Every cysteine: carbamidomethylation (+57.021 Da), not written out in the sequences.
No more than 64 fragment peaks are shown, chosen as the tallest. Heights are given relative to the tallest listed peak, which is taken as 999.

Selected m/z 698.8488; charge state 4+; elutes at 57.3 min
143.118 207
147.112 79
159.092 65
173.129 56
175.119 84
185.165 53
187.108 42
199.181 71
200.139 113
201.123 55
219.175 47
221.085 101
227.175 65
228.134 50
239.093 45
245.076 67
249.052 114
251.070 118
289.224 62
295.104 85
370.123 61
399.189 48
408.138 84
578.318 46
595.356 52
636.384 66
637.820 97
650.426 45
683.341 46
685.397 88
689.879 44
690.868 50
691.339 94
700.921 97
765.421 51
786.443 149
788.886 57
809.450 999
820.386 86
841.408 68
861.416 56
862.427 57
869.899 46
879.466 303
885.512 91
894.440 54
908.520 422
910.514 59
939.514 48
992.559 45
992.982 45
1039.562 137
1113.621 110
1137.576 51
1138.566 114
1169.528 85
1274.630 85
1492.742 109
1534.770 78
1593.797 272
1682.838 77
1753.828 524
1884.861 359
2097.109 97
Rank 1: LVRPEVDVMCTAFHDNEETFLK[+14.0157]K
Assignment confidence: tentative
Competing matches: LVRPEVDVMCTAFHDNEETFLKK[+14.0157] [doubtful]
Same sequence; the site is what is uncertain.
Protein match: Albumin (ALB, P02768)
Location: 139-161
Protein's organism: Homo sapiens
Neutral mass: 2791.366 Da
Fragment assignments (top candidate): y1 147.112; a2 185.165; y2 289.224; b5 595.356; y10^2 637.820; y5 650.426; y13-NH3^2 788.886; b7 809.450; b8 908.520; b9 1039.562; y9 1137.576; y10 1274.630; y12 1492.742; y13 1593.797; y14 1753.828; b16 1884.861

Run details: The sample under study is from Homo sapiens. FFPE kidney sections; glomeruli laser-microdissected, heat-extracted in Tris/zwittergent, reduced (TCEP), alkylated, trypsin/LysC digested; nanoLC C18 80-min gradient, DDA on Orbitrap Exploris 480 or Q Exactive HF. The protease here was trypsin.